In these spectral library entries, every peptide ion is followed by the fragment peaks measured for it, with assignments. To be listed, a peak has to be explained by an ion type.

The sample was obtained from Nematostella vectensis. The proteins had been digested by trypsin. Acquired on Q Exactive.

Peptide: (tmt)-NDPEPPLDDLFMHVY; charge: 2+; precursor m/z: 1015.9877
110.071 100 = H immonium,
459.239 53 = b2,
685.332 50 = b4,
237.134 24 = int HV,
538.249 23 = int PPLDD,
120.081 23 = F immonium,
209.139 16 = int HV-CO,
1222.579 15 = b9,
230.169 14 = cleaved tag,
269.105 12 = int MH,
418.207 9 = y3,
344.211 8 = b1,
423.223 7 = int PPLD,
657.336 6 = a4,
102.054 6 = E immonium,
368.174 6 = int MHV,
1482.717 5 = b11,
241.111 5 = int MH-CO,
651.331 4 = int PPLDDL,
782.383 4 = b5,
1613.763 4 = b12,
416.174 4 = int FMH,
441.196 4 = int PLDD,
1335.645 3 = b10,
1107.542 3 = b8,
520.236 3 = y8 2+,
308.195 3 = int PPL,
392.196 3 = int LFM
How sure: 0.99

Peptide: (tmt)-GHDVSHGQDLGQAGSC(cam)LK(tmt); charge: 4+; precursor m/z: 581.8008
376.274 100 = y1,
489.358 62 = y2,
1332.644 43 = b11,
649.387 31 = y3,
1460.701 26 = b12,
539.275 25 = b3,
133.042 25 = C(cam) immonium,
1162.540 21 = b9,
230.169 20 = cleaved tag,
1047.513 17 = b8,
101.071 17 = Q immonium,
110.071 15 = H immonium,
862.433 14 = b6,
725.375 12 = b5,
919.455 11 = b7,
793.439 10 = y5,
736.419 9 = y4,
186.087 9 = int GQ,
834.438 9 = a6,
775.429 8 = y5-H2O,
1432.707 6 = a12,
844.423 6 = b6-H2O,
248.069 6 = int SC(cam),
1019.518 6 = a8,
1531.738 6 = b13,
1144.529 5 = b9-H2O,
1314.633 4 = b11-H2O,
301.113 4 = int GQD,
1657.782 4 = b15-H2O,
864.475 4 = y6,
424.249 3 = b2,
1442.689 3 = b12-H2O,
631.377 3 = y3-H2O,
1513.724 3 = b13-H2O,
438.172 3 = int HGQD,
212.628 2 = b2 2+
How sure: 0.99